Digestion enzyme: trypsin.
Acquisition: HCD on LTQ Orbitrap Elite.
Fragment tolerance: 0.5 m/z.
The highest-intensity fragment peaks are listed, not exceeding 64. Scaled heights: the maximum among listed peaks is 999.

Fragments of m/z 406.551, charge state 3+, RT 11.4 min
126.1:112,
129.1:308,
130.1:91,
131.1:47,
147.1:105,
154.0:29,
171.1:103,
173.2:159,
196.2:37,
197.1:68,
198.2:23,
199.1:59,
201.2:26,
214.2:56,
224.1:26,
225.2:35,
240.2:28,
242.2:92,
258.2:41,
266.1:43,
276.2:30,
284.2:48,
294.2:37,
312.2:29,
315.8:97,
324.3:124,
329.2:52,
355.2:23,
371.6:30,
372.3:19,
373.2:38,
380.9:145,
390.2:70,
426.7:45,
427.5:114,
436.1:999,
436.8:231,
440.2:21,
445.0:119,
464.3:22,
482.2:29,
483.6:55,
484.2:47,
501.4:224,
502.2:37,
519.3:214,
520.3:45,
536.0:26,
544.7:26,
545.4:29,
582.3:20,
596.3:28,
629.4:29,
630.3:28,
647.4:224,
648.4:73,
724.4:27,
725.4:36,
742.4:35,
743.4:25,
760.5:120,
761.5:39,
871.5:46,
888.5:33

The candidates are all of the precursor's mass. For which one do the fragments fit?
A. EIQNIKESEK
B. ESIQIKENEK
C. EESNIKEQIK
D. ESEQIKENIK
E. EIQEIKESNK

Option B. Count of matched b and y ions: 5 for A, 13 for B, 5 for C, 8 for D and 6 for E.

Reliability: 99%
Fragment assignments: y7-H2O^2 or y7-NH3^2 436.1; y1-H2O 129.1; y8^2 501.4; y5 647.4; y4 519.3; y6^2 380.9; y5^2 324.3; y6 760.5; y7^2 445.0; y1 147.1; y5 13C 648.4; y3 390.2; b2-H2O 199.1; y4 13C 520.3; y2-H2O 258.2; y6 13C 761.5; y3-NH3 373.2; y6-H2O 742.4; y7 888.5; y2 276.2; b3-H2O 312.2; b4-H2O 440.2